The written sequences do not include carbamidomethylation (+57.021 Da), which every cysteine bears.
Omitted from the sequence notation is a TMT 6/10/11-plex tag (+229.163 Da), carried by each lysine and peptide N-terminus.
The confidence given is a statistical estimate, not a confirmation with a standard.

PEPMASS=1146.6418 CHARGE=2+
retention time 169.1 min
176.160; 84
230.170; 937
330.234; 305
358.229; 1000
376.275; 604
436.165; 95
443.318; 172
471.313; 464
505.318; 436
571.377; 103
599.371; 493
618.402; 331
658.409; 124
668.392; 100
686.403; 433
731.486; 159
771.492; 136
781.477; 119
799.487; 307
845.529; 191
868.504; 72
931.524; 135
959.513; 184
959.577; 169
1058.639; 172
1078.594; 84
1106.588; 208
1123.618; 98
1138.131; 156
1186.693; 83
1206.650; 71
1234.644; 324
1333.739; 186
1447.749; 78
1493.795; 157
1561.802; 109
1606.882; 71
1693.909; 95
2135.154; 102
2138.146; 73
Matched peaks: y1 = 376.275 | y2 = 505.318 | y3 = 618.402 | y4 = 731.486 | y5 = 845.529 | y6 = 959.577 | y7 = 1058.639 | y8 = 1186.693 | y10 = 1493.795 | y11 = 1606.882 | y12 = 1693.909 | b1 = 358.229 | b2 = 471.313 | b3 = 599.371 | b4 = 686.403 | b5 = 799.487 | b6 = 959.513 | b7 = 1106.588 | b8 = 1234.644 | b10 = 1447.749 | b11 = 1561.802 | b4-H2O = 668.392 | b5-H2O = 781.477 | a1 = 330.234 | a2 = 443.318 | a3 = 571.377 | a4 = 658.409 | a5 = 771.492 | a6 = 931.524 | a7 = 1078.594 | a8 = 1206.650 | prec-NH3++ = 1138.131 | int(CFQ) = 436.165 | whole tag = 230.170
Putative IDs:
* QIQSLCFQVNNLLEK, 99%
Elemental formula: C96[13C]8H172N24[15N]2O29S | Theoretical neutral mass: 2291.2713 Da | Matched intensity: 93% | Backbone bonds with an ion: 14 of 14 | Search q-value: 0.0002 | Source protein: COP9 signalosome complex subunit 4 (COPS4, Q9BT78) | Position in protein: 373-387 | Neutral mass: 2291.269 Da

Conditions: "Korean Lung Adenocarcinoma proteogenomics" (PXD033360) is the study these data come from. The biological material was derived from Homo sapiens. Digestion: trypsin. Measured on Q Exactive (HCD).